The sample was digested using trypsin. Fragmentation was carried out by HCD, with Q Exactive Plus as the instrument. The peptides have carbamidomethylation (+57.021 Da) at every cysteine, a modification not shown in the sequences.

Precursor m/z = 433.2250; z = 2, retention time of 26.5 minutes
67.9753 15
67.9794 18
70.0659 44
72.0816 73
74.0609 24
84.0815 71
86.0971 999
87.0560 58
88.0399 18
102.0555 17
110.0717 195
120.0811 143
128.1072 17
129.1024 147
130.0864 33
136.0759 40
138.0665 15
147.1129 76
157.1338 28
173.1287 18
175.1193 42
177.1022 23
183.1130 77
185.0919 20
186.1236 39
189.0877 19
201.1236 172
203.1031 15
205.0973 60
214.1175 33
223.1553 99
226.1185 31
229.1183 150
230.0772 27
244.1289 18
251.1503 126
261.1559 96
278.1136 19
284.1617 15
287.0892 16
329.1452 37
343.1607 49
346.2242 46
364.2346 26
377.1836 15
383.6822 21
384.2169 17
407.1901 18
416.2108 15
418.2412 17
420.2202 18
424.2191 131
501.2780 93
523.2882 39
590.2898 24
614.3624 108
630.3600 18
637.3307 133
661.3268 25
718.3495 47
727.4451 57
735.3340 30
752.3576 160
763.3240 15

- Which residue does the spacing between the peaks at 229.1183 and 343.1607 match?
  A gap of 114.0424 fits asparagine (N), residue mass 114.0429.

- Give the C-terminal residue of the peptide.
  K, that is, lysine.

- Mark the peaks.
  147.1129 is y1 +K; 261.1559 is y2 +N; 424.2191 is y3 +Y; 523.2882 is y4 +V; 637.3307 is y5 +N; 752.3576 is y6 +D; 229.1183 is b2 +LD; 343.1607 is b3 +N; 129.1024 is y1-H2O; 130.0864 is y1-NH3; 244.1289 is y2-NH3; 407.1901 is y3-NH3; 735.3340 is y6-NH3; 201.1236 is a2; 186.1236 is NV-CO internal; 214.1175 is NV internal; 230.0772 is DN internal; 278.1136 is YN internal; 329.1452 is DNV internal; 377.1836 is NVY internal; 72.0816 is immonium V; 84.0815 is immonium K-NH3; 86.0971 is immonium L/I; 87.0560 is immonium N; 88.0399 is immonium D; 136.0759 is immonium Y

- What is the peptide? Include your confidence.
  - LDNVYNK: confident